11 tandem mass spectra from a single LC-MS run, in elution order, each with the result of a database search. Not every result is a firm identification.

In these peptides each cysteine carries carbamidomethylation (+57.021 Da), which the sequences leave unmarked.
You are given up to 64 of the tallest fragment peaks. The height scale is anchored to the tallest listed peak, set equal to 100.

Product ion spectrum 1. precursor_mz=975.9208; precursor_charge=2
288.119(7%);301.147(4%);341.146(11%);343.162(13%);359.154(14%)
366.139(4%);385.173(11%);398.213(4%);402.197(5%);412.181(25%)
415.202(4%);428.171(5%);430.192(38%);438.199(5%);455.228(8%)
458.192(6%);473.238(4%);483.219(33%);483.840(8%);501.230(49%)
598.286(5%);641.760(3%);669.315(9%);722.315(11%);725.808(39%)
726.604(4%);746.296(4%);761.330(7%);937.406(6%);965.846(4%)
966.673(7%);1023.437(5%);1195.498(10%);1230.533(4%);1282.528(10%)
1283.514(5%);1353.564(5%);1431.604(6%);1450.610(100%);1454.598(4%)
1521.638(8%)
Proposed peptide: ASAEAAPASGDSDVNM[Oxidation]QDAK
Estimated confidence: strong, 90%
Close rivals: -
Molecular formula: C76H123N23O35S | Intensity explained: 80% | Cleavages seen: 8 of 19 | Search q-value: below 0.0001 | Neutral mass: 1949.827 Da
Peak labels: 288.12 = SAE internal, 341.15 = b4-H2O, 343.16 = AEAA internal, 359.15 = b4, 402.20 = a5, 412.18 = b5-H2O, 430.19 = b5, 473.24 = a6, 483.22 = b6-H2O, 501.23 = b6, 598.29 = b7, 641.76 = y12 2+, 669.32 = b8, 722.32 = y6, 725.81 = y14 2+, 761.33 = y15 2+, 1023.44 = y9, 1195.50 = y11, 1282.53 = y12, 1353.56 = y13, 1450.61 = y14, 1521.64 = y15

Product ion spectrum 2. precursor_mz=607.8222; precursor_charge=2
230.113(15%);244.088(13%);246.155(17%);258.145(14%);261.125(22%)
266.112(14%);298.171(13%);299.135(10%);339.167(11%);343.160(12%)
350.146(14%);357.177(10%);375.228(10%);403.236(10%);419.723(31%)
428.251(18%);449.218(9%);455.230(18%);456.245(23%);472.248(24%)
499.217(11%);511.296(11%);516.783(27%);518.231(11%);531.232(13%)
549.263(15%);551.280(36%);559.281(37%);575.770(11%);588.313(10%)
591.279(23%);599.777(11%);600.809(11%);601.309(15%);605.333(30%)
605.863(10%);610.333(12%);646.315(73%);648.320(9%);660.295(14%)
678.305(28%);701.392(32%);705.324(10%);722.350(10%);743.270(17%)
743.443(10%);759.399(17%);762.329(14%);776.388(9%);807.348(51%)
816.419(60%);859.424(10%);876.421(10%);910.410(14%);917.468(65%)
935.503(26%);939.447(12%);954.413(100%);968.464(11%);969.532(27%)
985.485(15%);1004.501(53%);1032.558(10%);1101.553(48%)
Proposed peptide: IPSTGLSSPEAR
Estimated confidence: very strong, 99%
Close rivals: -
Molecular formula: C51H87N15O19 | Intensity explained: 37% | Cleavages seen: 9 of 11 | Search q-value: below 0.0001 | Neutral mass: 1213.630 Da
Peak labels: 246.16 = y2, 258.15 = GLS internal, 343.16 = PSTG internal, 428.25 = a5, 456.25 = b5, 472.25 = y4, 551.28 = y11 2+, 559.28 = y5, 646.32 = y6, 759.40 = y7, 816.42 = y8, 917.47 = y9, 1004.50 = y10, 1101.55 = y11
Looks chimeric with: IM[Oxidation]FEEEGTSR (2+, m/z 607.77): 261.13 = b2, 549.26 = y5, 678.31 = y6, 807.35 = y7, 954.41 = y8

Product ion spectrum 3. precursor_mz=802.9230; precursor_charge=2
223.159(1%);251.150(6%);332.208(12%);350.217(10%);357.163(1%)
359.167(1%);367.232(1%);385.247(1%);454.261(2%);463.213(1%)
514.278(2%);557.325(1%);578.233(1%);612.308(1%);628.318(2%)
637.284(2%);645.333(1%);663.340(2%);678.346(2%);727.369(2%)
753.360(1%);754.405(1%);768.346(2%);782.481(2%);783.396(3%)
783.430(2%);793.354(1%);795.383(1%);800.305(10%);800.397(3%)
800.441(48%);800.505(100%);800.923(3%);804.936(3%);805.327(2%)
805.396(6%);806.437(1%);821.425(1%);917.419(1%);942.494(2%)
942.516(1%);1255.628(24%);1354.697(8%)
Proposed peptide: HLVPSEPSLQSSPAR
Estimated confidence: strong, 90%
Close rivals: -
Molecular formula: C69H113N21O23 | Intensity explained: 24% | Cleavages seen: 4 of 14 | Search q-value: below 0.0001 | Neutral mass: 1603.831 Da
Peak labels: 251.15 = b2, 332.21 = b3-H2O, 350.22 = b3, 628.32 = y12 2+, 645.33 = y6, 663.34 = b6, 942.49 = y9, 1255.63 = y12, 1354.70 = y13

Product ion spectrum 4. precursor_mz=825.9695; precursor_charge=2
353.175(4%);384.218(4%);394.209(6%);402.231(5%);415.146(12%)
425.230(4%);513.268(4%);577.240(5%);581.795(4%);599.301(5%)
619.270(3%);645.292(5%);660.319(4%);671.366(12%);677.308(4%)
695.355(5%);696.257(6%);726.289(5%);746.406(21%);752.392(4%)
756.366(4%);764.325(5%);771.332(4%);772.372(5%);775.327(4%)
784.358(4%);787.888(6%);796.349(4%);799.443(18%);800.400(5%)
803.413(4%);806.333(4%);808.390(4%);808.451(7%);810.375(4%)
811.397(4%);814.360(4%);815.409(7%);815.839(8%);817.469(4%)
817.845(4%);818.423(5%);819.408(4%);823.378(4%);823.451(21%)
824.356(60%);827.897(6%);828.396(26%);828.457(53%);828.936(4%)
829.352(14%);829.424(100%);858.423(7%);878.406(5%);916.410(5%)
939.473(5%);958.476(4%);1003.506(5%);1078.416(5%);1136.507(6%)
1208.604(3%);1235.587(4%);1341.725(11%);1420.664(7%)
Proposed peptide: VPIPIKETLEEPSAK
Estimated confidence: strong, 90%
Close rivals: -
Molecular formula: C75H127N17O24 | Intensity explained: 6% | Cleavages seen: 3 of 14 | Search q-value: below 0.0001 | Neutral mass: 1649.924 Da
Peak labels: 402.23 = y4, 513.27 = y5-H2O, 660.32 = y6, 671.37 = y12 2+, 1341.73 = y12

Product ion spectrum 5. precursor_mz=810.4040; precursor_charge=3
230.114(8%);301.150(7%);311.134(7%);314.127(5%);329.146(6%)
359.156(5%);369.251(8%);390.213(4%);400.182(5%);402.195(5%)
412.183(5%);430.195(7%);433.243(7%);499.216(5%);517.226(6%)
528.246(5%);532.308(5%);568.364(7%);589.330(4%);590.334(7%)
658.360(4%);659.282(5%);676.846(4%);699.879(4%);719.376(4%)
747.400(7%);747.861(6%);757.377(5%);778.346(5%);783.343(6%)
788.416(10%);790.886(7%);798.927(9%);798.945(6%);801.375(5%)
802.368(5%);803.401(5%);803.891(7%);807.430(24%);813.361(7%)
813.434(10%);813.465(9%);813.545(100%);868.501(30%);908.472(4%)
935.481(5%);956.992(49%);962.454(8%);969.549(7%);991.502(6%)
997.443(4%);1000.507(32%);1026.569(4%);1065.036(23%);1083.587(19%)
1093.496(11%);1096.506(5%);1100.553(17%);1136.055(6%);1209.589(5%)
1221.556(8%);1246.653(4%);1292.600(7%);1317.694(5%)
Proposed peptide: SAAAESPSAVNHLTSAFTSPAPSTK
Estimated confidence: strong, 90%
Close rivals: -
Molecular formula: C104H165N29O38 | Intensity explained: 32% | Cleavages seen: 8 of 24 | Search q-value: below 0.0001 | Neutral mass: 2428.190 Da
Peak labels: 230.11 = b3, 301.15 = b4, 359.16 = AAES internal, 412.18 = b5-H2O, 430.20 = b5, 499.22 = b6-H2O, 517.23 = b6, 747.86 = b16 2+, 788.42 = y8, 908.47 = y18 2+, 935.48 = y9, 956.99 = y19 2+, 991.50 = y20-H2O 2+, 1000.51 = y20 2+, 1065.04 = y21 2+, 1100.55 = y22 2+, 1136.06 = y23 2+

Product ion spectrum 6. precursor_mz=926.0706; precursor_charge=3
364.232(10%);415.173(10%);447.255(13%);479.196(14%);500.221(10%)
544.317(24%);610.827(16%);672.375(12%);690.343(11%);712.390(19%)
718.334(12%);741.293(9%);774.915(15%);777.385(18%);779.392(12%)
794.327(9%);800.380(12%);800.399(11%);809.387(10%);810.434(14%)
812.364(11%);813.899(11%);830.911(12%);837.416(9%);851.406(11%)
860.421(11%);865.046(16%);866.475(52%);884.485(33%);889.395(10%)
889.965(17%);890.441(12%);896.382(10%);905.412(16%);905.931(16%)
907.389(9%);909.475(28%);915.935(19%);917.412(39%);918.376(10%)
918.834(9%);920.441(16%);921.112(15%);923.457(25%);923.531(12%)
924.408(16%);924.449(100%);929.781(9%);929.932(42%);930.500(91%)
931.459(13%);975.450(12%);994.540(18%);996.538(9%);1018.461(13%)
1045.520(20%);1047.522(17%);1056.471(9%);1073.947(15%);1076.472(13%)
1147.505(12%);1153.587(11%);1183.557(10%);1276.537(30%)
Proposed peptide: SPFM[Oxidation]FDSVPSTPAAHDDFSNNSFSR
Estimated confidence: weak, 60%
Close rivals: -
Neutral mass: 2775.190 Da
Peak labels: 479.20 = b4, 741.29 = b6, 1018.46 = y19 2+

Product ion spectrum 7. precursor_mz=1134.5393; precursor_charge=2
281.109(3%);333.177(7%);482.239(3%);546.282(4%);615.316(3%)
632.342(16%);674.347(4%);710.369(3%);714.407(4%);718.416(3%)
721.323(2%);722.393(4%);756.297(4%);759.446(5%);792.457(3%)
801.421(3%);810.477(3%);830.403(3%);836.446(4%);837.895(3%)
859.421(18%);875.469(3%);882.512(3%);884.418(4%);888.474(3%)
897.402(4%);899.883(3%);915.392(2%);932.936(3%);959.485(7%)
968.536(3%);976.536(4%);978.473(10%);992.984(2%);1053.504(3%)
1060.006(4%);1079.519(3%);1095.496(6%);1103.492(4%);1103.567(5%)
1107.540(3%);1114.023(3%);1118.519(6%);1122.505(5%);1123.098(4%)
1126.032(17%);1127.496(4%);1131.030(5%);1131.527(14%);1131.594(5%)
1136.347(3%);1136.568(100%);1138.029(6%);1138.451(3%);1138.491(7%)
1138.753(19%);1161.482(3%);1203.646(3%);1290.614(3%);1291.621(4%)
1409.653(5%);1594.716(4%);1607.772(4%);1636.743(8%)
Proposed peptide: GSFINISQMTACVGQQNVEGK
Estimated confidence: strong, 90%
Close rivals: -
Molecular formula: C94H154N28O33S2 | Intensity explained: 28% | Cleavages seen: 8 of 20 | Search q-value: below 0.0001 | Neutral mass: 2267.064 Da
Peak labels: 333.18 = y3, 546.28 = y5, 615.32 = b6-NH3, 632.34 = b6, 674.35 = y6, 830.40 = b8-NH3, 859.42 = y8, 978.47 = b9, 1053.50 = y19-H2O 2+, 1079.52 = b10, 1118.52 = y10, 1126.03 = precursor-NH3 2+, 1290.61 = y12, 1291.62 = y12 isotope, 1409.65 = b13, 1594.72 = b15, 1636.74 = y15

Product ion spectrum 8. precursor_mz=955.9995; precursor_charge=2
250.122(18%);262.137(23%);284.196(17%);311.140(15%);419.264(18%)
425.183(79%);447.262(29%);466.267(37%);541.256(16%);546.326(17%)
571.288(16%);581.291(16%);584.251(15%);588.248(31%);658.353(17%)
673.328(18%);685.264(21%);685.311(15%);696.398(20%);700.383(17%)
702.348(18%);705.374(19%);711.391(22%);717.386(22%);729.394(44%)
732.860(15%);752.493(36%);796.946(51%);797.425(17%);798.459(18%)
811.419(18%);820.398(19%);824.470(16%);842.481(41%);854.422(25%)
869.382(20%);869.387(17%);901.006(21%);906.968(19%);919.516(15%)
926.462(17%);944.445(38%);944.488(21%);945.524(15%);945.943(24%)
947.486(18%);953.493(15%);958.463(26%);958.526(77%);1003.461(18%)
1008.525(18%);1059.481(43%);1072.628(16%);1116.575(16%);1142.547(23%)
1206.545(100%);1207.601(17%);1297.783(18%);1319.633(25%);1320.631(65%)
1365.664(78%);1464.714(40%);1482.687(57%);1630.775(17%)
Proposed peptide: ALVYVGTDFLSSPLWDK
Estimated confidence: strong, 90%
Close rivals: -
Molecular formula: C91H135N19O26 | Intensity explained: 17% | Cleavages seen: 6 of 16 | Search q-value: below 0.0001 | Neutral mass: 1909.984 Da
Peak labels: 262.14 = y2, 284.20 = b3, 419.26 = a4, 447.26 = b4, 546.33 = b5, 658.35 = y5, 732.86 = y13 2+, 947.49 = precursor-NH3 2+, 1207.60 = y10, 1365.66 = y12, 1464.71 = y13

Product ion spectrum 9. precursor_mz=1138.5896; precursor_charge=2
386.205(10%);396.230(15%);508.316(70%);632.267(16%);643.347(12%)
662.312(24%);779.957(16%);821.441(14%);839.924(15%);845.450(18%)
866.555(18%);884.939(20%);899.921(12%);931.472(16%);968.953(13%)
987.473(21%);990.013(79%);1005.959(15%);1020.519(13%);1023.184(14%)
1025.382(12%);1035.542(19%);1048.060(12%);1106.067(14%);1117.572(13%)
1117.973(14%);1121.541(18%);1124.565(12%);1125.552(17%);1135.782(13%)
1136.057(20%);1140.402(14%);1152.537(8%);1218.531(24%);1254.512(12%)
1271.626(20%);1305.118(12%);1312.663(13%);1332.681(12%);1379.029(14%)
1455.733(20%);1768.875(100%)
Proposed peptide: SPLPIPTDAIFYAGTGNLLCR
Estimated confidence: strong, 90%
Close rivals: -
Molecular formula: C103H162N26O30S | Intensity explained: 41% | Cleavages seen: 5 of 20 | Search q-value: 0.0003 | Neutral mass: 2275.165 Da
Peak labels: 386.21 = TGNL internal, 508.32 = b5, 821.44 = b8, 884.94 = y16 2+, 990.01 = y18 2+, 1124.57 = y10, 1271.63 = y11, 1455.73 = y13, 1768.88 = y16

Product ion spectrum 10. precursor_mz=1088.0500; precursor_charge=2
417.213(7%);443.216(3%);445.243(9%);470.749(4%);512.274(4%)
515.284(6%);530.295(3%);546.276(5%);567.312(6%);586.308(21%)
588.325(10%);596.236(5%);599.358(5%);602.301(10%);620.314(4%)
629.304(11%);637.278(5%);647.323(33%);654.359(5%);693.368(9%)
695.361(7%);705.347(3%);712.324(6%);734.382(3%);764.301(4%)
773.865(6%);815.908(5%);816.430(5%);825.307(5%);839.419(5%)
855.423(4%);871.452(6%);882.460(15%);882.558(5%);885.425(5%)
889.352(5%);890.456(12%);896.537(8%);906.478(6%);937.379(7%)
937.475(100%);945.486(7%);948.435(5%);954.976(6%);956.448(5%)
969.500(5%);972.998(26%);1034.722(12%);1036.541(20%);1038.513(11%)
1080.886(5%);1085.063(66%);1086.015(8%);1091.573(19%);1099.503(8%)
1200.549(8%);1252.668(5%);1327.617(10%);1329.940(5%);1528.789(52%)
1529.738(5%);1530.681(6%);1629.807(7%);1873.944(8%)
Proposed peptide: VMAPFTPFFTETLYQNLR
Estimated confidence: strong, 90%
Close rivals: -
Molecular formula: C103H151N23O27S | Intensity explained: 41% | Cleavages seen: 7 of 17 | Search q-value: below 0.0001 | Neutral mass: 2174.085 Da
Peak labels: 417.21 = APFT internal, 546.28 = b5, 629.30 = b6-H2O, 647.32 = b6, 693.37 = y5, 937.48 = y15 2+, 973.00 = y16 2+, 1036.54 = y8, 1038.51 = b9, 1528.79 = y12, 1629.81 = y13, 1873.94 = y15

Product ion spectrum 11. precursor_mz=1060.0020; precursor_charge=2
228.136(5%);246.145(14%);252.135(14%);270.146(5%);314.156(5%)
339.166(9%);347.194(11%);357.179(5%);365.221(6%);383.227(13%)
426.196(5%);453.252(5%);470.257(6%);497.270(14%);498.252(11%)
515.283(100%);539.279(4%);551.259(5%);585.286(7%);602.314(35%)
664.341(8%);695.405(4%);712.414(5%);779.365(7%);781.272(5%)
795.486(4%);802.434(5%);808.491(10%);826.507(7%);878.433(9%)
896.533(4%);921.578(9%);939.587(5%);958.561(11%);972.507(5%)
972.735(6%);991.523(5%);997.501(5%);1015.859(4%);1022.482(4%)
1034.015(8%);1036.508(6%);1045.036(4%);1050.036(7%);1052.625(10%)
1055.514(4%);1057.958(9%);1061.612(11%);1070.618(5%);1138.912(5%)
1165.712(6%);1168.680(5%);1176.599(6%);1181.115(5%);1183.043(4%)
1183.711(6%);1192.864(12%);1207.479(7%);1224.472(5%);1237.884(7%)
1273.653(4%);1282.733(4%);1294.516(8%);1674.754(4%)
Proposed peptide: MLSIPGLIAPSEIQDDM[Oxidation]ADS
Estimated confidence: weak, 60%
Close rivals: -
Neutral mass: 2117.989 Da
Peak labels: 314.16 = b3-H2O, 712.41 = b7, 896.53 = b9, 1294.52 = y12, 1674.75 = y16

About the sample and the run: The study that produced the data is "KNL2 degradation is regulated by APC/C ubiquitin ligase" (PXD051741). Organism of origin: Arabidopsis thaliana. Conditions of this sample: extract: IgG bead affinity purification, in-gel tryptic digest. Proteolysis: trypsin. Which instrument? maXis.